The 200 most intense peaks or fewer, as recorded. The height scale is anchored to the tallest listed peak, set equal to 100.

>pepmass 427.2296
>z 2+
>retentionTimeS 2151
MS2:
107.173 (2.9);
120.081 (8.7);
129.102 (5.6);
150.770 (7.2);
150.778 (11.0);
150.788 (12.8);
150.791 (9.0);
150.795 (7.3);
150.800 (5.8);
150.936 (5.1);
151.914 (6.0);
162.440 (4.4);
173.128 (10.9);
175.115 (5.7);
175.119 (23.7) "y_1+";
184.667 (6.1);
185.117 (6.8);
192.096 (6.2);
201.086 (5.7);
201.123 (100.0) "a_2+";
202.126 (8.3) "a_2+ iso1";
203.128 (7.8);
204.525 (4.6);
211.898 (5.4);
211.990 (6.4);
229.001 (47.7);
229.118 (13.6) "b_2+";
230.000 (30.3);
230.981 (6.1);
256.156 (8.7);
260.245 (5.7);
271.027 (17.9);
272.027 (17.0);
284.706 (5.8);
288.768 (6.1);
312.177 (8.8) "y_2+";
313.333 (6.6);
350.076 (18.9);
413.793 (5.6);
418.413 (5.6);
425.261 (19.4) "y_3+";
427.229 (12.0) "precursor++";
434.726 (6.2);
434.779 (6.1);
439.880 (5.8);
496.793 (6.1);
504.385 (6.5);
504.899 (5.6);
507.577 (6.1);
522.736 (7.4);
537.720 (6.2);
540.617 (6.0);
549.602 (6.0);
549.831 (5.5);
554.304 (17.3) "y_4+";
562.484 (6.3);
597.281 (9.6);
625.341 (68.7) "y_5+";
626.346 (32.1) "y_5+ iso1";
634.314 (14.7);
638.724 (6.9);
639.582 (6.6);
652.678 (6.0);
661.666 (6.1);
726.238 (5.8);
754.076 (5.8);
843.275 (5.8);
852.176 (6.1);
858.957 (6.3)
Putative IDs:
- DIAELHR 0.98
Matched intensity: 38%
Bonds covered: 5 of 6
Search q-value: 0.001
Organism: Chlamydomonas reinhardtii
Order taken from the database: D1-I2

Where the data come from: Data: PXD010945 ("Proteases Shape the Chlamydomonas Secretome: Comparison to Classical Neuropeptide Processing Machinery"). Sample from Chlamydomonas reinhardtii. The sample: material: soluble secretome of mating gametes; extract: SDS-PAGE gel slice, tryptic digest. Protease: trypsin. Instrument | Orbitrap Fusion.